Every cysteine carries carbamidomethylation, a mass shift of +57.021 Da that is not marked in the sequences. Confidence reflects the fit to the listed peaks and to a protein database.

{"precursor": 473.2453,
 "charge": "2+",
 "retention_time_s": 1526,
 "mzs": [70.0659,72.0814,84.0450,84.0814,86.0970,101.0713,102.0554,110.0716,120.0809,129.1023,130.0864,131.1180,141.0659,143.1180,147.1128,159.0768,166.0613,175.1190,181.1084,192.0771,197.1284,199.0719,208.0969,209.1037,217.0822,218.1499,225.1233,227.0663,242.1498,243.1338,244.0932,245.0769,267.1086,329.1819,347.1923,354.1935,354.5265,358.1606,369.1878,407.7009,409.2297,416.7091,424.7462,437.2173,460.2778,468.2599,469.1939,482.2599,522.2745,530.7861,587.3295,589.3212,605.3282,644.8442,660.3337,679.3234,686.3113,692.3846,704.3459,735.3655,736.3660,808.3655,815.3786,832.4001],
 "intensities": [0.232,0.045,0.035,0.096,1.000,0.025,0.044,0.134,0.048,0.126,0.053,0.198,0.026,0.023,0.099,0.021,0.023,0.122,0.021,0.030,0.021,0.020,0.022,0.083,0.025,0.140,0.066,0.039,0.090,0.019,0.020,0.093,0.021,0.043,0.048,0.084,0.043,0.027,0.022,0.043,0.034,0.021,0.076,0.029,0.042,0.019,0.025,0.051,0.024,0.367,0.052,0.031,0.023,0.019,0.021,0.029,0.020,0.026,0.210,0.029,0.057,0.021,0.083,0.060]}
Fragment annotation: 86.0970 imm. L/I, 704.3459 y6+, 218.1499 y2+, 129.1023 y1-H2O+, 147.1128 y1+, 84.0814 imm. K-NH3, 245.0769 int DE, 242.1498 b2+, 815.3786 y7-NH3+, 225.1233 b2-NH3+, 832.4001 y7+, 130.0864 y1-NH3+, 347.1923 y3+, 102.0554 imm. E, 329.1819 a3+, 407.7009 y7-H2O++, 460.2778 y4+, 227.0663 int DE-H2O, 84.0450 imm. E-H2O, 589.3212 y5+, 358.1606 int DEI, 101.0713 imm. Q, 217.0822 int DE-CO, 469.1939 b4-NH3+, 416.7091 y7++, 244.0932 int QD, 243.1338 int EI
Suggested sequence: LQDEIEAK (confidence 0.99)
Mods: none
Formula: C40H68N10O16
Calculated monoisotopic mass: 944.4815 Da
Mass error: -5.7 ppm
Bonds covered: 7 of 7

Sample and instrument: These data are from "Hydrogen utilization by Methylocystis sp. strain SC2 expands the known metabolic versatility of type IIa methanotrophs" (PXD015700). Species of origin: Methylocystis hydrogenophila. Conditions of this sample: strain: SC2; material: cells. The enzyme used for digestion was trypsin. The measurements were made on Q Exactive.